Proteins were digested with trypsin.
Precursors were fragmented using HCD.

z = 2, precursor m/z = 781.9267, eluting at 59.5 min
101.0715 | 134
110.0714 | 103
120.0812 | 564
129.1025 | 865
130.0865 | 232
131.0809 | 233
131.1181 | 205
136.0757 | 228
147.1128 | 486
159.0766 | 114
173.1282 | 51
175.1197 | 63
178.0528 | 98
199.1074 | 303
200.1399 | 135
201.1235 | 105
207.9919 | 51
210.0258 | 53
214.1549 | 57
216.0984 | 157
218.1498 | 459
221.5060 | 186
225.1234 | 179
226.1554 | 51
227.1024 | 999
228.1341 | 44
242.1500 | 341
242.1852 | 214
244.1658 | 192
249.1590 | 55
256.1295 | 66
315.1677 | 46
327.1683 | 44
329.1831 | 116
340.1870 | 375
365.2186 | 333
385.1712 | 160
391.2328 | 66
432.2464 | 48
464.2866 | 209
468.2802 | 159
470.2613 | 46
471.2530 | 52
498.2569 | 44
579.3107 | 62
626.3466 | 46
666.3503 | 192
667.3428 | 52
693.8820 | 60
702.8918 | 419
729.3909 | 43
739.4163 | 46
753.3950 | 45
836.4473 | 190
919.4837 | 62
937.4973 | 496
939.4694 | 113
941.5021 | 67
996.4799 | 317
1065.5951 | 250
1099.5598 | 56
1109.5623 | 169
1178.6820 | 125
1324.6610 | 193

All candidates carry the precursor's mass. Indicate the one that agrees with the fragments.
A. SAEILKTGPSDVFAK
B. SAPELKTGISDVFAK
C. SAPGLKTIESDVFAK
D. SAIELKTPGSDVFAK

Pick B, SAPELKTGISDVFAK. Matching b and y ions: 9 for A, 17 for B, 10 for C and 9 for D.

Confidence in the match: confident, 99%
Fragment ions: 227.1024 = internal PE, 129.1025 = y1-H2O, 120.0812 = F immonium, 937.4973 = y9, 147.1128 = y1, 218.1498 = y2, 702.8918 = y13^2+, 340.1870 = internal PEL, 365.2186 = y3, 199.1074 = internal PE-CO, 1065.5951 = y10, 131.0809 = a2, 130.0865 = y1-NH3, 242.1852 = internal LK, 464.2866 = y4, 666.3503 = y6, 836.4473 = y8, 385.1712 = b4, 468.2802 = internal PELK, 200.1399 = y2-H2O, 1178.6820 = y11, 159.0766 = b2, 201.1235 = y2-NH3, 256.1295 = b3, 579.3107 = y5, 919.4837 = y9-H2O, 693.8820 = y13-H2O^2+, 1099.5598 = b11, 470.2613 = a5, 626.3466 = b6, 498.2569 = b5, 228.1341 = a3